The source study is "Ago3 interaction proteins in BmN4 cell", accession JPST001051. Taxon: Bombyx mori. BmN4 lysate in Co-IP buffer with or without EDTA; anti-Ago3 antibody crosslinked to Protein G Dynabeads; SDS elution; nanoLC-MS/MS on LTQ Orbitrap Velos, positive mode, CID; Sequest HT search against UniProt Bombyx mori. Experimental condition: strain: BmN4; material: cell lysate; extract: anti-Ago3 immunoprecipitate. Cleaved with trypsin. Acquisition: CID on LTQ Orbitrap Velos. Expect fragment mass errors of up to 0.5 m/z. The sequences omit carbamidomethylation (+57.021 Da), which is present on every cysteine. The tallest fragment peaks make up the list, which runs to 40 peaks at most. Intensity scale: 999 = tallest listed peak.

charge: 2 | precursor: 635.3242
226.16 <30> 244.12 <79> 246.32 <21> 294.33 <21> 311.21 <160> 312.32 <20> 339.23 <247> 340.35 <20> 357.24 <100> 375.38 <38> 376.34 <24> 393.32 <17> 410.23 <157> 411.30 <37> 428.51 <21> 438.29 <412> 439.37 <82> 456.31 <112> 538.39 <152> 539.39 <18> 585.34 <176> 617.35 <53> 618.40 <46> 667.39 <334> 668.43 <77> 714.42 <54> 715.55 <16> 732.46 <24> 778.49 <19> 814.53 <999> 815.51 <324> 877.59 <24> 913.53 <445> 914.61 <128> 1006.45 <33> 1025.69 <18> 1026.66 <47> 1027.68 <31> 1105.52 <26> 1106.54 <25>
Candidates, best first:
1. ENIVFEYEVK, 99%
Formula: C59H88N12O19; Calculated monoisotopic mass: 1268.6289 Da; Error: +3.9 ppm; Share of listed intensity explained: 85%; Bonds covered: 7 of 9; Residues the ladder does not order: E1-N2, V9-K10
Fragment annotation:
* 226.16 = b2-H2O
* 244.12 = b2
* 246.32 = y2
* 339.23 = b3-H2O
* 357.24 = b3
* 375.38 = y3
* 438.29 = b4-H2O
* 456.31 = b4
* 538.39 = y4
* 539.39 = y4 isotope
* 585.34 = b5-H2O
* 667.39 = y5
* 668.43 = y5 isotope
* 714.42 = b6-H2O
* 715.55 = b6-H2O isotope
* 732.46 = b6
* 814.53 = y6
* 815.51 = y6 isotope
* 877.59 = b7-H2O
* 913.53 = y7
* 914.61 = y7 isotope
* 1006.45 = b8-H2O
* 1026.66 = y8
* 1027.68 = y8 isotope
* 1105.52 = b9-H2O